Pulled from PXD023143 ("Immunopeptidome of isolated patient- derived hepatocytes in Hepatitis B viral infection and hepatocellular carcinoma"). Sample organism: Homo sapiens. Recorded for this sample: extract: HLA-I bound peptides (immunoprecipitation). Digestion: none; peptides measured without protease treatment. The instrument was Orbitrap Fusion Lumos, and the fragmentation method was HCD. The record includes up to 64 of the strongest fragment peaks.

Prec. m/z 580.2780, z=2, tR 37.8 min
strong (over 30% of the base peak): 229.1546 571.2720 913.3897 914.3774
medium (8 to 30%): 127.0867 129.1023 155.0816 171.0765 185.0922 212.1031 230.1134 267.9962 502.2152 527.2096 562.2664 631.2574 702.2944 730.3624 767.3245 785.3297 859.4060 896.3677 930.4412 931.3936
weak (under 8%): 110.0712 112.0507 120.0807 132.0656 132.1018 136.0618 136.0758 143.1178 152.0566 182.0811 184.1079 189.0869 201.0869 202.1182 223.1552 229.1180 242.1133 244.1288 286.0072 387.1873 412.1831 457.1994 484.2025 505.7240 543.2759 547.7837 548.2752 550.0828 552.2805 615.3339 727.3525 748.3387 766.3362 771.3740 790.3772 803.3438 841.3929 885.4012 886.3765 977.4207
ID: QTAEDKEEPL - 0.99
Elemental formula: C48H78N12O21
Calculated monoisotopic mass: 1158.5404 Da
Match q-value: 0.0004
Protein match: Heat shock protein 75 kDa, mitochondrial (TRAP1, Q12931)
Residues: 62-71
Organism: Homo sapiens
Measured neutral mass: 1158.541 Da
Order taken from the database: Q1-T2, K6-E8
Fragment matches: 132.1018 is y1+ | 201.0869 is AE internal | 202.1182 is a2+ | 212.1031 is b2-H2O+ | 229.1546 is y2+ | 230.1134 is b2+ | 244.1288 is DK internal | 387.1873 is KEE internal | 412.1831 is b4-H2O+ | 457.1994 is b8-H2O++ | 502.2152 is EDKE internal | 505.7240 is b9-H2O++ | 527.2096 is b5-H2O+ | 571.2720 is prec-H2O++ | 615.3339 is y5+ | 730.3624 is y6+ | 785.3297 is b7-NH3+ | 841.3929 is y7-H2O+ | 859.4060 is y7+ | 913.3897 is b8-H2O+ | 914.3774 is b8-NH3+ | 930.4412 is y8+ | 931.3936 is b8+